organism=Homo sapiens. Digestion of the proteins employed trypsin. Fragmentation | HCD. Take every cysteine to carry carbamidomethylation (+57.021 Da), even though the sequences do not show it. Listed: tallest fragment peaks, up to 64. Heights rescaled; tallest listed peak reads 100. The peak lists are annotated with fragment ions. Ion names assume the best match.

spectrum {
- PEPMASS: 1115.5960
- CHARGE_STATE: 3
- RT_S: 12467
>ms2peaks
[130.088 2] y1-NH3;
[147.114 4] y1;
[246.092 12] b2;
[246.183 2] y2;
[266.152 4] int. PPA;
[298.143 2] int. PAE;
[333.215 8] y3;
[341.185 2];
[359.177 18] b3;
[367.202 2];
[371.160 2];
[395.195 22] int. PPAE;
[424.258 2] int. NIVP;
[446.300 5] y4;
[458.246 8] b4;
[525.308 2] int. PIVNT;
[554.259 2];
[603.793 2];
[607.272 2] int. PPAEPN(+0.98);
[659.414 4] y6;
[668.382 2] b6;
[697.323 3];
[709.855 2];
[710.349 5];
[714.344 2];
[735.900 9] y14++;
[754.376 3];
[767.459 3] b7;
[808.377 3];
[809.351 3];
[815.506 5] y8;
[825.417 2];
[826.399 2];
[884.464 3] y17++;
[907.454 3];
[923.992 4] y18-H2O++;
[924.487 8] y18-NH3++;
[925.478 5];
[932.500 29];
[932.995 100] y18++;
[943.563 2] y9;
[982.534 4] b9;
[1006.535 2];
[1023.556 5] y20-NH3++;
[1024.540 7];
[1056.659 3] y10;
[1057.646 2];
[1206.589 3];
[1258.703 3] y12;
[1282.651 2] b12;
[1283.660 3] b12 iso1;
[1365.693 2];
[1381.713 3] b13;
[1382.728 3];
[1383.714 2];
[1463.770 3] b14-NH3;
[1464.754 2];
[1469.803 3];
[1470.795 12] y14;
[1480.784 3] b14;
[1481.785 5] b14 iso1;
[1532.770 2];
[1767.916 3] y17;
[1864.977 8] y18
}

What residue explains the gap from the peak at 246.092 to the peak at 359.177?
The interval measures 113.085 and matches leucine or isoleucine (L/I), residue mass 113.084.

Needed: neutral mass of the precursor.
3343.766 Da, obtained as 3 × (m/z − 1.00728).

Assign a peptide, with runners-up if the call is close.
#1 MNIVPIVNTNDAVVPPAEPN(+0.98)SDLQGVNVISVK (secure, 99%)

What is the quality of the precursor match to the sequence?
The theoretical m/z is 1115.5851, which gives an error of +9.8 ppm.

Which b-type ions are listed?
b2, b3, b4, b6, b7, b9, b12, b13 and b14.

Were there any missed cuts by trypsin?
Missed cleavages: none.